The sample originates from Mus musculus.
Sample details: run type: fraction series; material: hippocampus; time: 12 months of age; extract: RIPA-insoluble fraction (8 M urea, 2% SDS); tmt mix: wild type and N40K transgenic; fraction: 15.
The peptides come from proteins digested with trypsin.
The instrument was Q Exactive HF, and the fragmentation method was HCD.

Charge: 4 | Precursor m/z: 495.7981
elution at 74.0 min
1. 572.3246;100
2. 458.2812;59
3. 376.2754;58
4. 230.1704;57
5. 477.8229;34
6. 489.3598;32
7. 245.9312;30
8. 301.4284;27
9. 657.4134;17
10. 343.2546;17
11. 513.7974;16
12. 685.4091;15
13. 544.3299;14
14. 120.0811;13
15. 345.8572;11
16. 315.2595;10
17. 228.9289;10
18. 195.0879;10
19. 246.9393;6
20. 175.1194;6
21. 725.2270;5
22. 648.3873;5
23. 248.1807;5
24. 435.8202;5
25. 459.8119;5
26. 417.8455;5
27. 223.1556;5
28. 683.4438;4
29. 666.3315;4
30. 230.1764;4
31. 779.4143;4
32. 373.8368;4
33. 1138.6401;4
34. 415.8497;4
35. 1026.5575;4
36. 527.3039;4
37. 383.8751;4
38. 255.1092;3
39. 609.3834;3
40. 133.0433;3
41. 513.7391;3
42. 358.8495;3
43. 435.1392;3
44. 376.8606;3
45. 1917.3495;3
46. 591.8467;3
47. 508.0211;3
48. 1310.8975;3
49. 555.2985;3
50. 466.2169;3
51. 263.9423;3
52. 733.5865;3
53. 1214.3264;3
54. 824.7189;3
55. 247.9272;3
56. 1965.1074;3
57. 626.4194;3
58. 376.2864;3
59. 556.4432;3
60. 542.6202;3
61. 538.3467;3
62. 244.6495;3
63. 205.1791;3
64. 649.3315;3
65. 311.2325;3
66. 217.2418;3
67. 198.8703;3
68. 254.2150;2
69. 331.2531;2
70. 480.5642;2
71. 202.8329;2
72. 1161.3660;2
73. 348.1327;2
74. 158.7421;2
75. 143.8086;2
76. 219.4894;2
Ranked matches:
* (+229.16)-LDNILLDRDGHIK(+229.16) [99%]
Modifications: a TMT 6/10/11-plex tag on the N-terminus and a TMT 6/10/11-plex tag on K13; Calculated mass: 1979.1570 Da; Precursor mass error: +3.2 ppm; Protein match: Protein kinase C theta type (Prkcq, Q02111); Protein's organism: Mus musculus
Ions assigned:
y1 376.2754
y2 489.3598
y3 626.4194
y4 683.4438
y9²⁺ 648.3873
b1 343.2546
b2 458.2812
b3 572.3246
b4 685.4091
b3-NH3 555.2985
a1 315.2595
a3 544.3299
a4 657.4134
int GH 195.0879
int RDGH 466.2169
intact tag 230.1704